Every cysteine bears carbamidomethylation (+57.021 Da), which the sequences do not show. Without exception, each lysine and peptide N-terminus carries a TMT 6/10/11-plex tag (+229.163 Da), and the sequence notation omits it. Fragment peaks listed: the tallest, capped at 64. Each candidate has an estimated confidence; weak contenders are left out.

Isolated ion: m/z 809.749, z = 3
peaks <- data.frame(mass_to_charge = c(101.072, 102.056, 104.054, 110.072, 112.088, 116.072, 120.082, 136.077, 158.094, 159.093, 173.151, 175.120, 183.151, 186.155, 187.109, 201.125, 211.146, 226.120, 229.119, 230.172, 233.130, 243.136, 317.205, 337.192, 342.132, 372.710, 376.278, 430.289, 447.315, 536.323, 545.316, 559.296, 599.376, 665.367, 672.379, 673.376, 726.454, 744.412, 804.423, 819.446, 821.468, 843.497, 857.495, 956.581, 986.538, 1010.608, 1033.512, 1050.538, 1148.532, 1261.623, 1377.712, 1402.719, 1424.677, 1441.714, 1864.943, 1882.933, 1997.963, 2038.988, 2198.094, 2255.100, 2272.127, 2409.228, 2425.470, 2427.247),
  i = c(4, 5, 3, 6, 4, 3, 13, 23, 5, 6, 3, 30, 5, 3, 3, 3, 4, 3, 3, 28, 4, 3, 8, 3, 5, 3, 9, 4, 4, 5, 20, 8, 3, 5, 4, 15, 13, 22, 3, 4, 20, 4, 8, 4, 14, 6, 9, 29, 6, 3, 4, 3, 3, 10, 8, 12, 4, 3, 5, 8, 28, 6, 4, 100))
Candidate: SAQDNDFIHNQALANELAAR (confidence 0.90)
Modifications: only the fixed ones
Calculated mass: 2426.2141 Da
Intensity explained: 43%
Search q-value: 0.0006
Species: Cupriavidus necator
Measured neutral mass: 2426.225 Da
Stretches of unproven order: A2-A12, N15-E16, L17-A19
Annotation:
| m/z | ion |
|---|---|
| 101.07 | imm(Q) |
| 102.06 | imm(E) |
| 110.07 | imm(H) |
| 112.09 | imm(R-NH3) |
| 120.08 | imm(F) |
| 158.09 | y1-NH3 |
| 175.12 | y1 |
| 230.17 | tag ion |
| 317.21 | b1 |
| 337.19 | y6(2+) |
| 372.71 | y7(2+) |
| 430.29 | y4 |
| 673.38 | y6 |
| 744.41 | y7 |
| 857.50 | y8 |
| 1997.96 | b16 |
| 2427.25 | p |

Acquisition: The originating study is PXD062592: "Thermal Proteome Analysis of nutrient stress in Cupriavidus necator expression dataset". Sample from Cupriavidus necator H16. Recorded for this sample: strain: H16; material: cells. Proteins were subjected to digestion with trypsin. The instrument used was Q Exactive. Fragments with a clear isotope pattern were recalculated as singly charged ions.